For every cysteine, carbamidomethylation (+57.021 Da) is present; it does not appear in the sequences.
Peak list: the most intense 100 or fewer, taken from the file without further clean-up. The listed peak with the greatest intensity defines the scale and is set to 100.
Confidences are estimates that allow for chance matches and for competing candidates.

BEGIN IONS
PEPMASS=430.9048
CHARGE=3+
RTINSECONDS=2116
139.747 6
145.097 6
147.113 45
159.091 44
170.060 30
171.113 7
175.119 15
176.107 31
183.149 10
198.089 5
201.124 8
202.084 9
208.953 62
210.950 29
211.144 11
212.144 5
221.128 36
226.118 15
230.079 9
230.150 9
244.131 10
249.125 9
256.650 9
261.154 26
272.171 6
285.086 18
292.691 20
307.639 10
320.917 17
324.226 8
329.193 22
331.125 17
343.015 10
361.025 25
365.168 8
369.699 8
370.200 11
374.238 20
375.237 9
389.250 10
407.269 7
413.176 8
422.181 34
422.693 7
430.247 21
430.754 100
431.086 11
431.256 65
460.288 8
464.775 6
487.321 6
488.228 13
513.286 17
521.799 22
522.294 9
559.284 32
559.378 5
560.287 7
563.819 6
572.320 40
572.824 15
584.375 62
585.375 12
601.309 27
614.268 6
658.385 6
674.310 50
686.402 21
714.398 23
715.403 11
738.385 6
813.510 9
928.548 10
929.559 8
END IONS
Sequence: FTNDTKPIINK
Assignment confidence: near certain, 99%
Not ruled out: none found
Molecular formula: C58H95N15O18
Precursor mass error: -4.2 ppm
Cleavages seen: 9 of 10
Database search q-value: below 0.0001
Protein: Nuclear pore complex protein Nup93 (Nup93, A0A8C2MRW7)
Residues: 601-611
Organism: Cricetulus griseus
Observed mass: 1289.693 Da
Fragment annotation: 147.113 is y1+ | 261.154 is y2+ | 374.238 is y3+ | 487.321 is y4+ | 584.375 is y5+ | 292.691 is y5++ | 813.510 is y7+ | 407.269 is y7++ | 928.548 is y8+ | 464.775 is y8++ | 521.799 is y9++ | 572.320 is y10++ | 249.125 is b2+ | 244.131 is y2-NH3+ | 513.286 is y9-NH3++ | 563.819 is y10-NH3++ | 221.128 is a2+ | 324.226 is PII internal | 331.125 is TND internal | 572.824 is y10++ isotope | 585.375 is y5+ isotope | 929.559 is y8+ isotope

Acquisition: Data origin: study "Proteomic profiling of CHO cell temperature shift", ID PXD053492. Sample from Cricetulus griseus. The proteins were cleaved with trypsin. Mass spectrometer Orbitrap Eclipse, fragmentation HCD.